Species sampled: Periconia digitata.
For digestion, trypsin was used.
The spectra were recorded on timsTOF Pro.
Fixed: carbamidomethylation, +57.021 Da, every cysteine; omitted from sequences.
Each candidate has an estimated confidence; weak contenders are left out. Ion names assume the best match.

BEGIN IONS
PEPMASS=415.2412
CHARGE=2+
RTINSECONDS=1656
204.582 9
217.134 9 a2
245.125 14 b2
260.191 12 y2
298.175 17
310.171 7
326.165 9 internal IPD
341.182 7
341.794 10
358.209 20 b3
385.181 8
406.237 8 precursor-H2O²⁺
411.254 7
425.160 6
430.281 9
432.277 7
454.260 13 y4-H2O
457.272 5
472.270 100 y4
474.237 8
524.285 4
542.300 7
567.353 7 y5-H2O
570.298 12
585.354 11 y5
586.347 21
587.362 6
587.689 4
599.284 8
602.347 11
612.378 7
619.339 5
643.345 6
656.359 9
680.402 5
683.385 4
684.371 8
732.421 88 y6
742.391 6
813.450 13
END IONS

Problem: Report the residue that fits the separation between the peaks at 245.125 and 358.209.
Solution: It works out to 113.084, which fits leucine or isoleucine (L/I) (residue mass 113.084).

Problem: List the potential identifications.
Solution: PFIPDIK
Assignment confidence: very high, 99%

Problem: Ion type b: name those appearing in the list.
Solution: b2 and b3.

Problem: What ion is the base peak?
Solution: It is y4 at m/z 472.270: the last 4 residues (PDIK), charge 1+.